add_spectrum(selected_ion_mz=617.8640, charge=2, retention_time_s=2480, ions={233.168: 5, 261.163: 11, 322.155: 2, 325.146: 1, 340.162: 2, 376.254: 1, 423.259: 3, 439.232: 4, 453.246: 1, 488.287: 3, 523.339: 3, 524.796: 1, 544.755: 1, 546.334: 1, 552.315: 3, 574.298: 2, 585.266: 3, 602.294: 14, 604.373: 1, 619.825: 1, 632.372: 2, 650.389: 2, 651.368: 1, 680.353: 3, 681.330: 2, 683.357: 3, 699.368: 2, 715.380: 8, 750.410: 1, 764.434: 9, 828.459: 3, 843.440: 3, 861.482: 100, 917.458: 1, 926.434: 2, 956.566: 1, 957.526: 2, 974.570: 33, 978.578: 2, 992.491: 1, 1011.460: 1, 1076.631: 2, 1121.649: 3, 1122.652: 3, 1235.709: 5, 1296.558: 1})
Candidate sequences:
- IFLPNQVYIK (confidence 99%)
PTMs: none | Molecular formula: C61H95N13O14 | Calculated monoisotopic mass: 1233.7121 Da | Intensity explained: 77% | Species: Flavobacterium johnsoniae
Peak identities: 423.26 y3, 650.39 y5, 764.43 y6, 861.48 y7, 974.57 y8, 1121.65 y9, 261.16 b2, 957.53 b8-H2O, 233.17 a2, 340.16 internal PNQ, 439.23 internal PNQV, 453.25 internal LPNQ, 602.29 internal PNQVY, 715.38 internal PNQVYI, 1122.65 y9 iso1

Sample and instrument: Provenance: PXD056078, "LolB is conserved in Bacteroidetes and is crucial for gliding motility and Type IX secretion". Source species: Flavobacterium johnsoniae. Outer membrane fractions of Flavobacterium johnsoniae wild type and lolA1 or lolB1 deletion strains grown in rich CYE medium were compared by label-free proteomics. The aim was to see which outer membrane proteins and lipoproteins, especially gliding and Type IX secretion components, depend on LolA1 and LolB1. Protein digestion was performed with trypsin. Data acquired on timsTOF Pro.